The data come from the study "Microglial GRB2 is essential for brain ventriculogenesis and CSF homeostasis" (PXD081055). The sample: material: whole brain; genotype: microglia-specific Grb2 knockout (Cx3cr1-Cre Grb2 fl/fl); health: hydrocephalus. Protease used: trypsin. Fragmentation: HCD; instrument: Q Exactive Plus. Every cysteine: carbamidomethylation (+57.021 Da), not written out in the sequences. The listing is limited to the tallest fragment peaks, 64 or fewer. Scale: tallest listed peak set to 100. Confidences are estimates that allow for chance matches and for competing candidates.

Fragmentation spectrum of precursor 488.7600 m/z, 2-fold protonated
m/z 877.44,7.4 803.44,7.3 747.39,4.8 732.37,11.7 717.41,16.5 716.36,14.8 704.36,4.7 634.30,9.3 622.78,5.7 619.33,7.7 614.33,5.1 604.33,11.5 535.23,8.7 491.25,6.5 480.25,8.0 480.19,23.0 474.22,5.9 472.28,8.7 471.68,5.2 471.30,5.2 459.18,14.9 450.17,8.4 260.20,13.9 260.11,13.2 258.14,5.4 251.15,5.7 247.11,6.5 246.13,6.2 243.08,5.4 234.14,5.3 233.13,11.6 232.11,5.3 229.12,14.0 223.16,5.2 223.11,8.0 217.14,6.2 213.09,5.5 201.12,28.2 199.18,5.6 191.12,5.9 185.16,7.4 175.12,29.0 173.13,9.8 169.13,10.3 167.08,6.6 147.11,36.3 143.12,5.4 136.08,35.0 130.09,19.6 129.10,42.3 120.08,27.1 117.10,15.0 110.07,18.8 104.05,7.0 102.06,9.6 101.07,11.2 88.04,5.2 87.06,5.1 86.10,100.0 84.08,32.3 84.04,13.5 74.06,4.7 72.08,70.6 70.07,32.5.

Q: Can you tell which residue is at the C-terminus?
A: Lysine, written K.

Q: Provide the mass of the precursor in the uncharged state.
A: (m/z − 1.00728) × 2 = 975.505 Da.

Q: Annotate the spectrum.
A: 147.11 = y1 +K; 234.14 = y2 +S; 491.25 = y4 +QE; 246.13 = y4++; 604.33 = y5 +I; 717.41 = y6 +L; 877.44 = y7 +C; 260.11 = b2 +VC; 614.33 = b5 +LIQ; 129.10 = y1-H2O; 130.09 = y1-NH3; 474.22 = y4-NH3; 232.11 = a2; 480.25 = p-NH3++; 72.08 = imm(V); 84.04 = imm(E-H2O); 84.08 = imm(K-NH3); 86.10 = imm(L/I); 101.07 = imm(Q); 102.06 = imm(E)

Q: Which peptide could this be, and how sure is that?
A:
1. VCLIQESK - 99%

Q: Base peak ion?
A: m/z 86.10 is imm(L/I): the immonium ion of leucine or isoleucine.

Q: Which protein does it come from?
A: SURP and G-patch domain-containing protein 2 (Sugp2, Q8CH09), residues 954 to 961.

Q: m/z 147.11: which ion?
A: That peak, m/z 147.11, is y1: the last residue (K), charge 1+.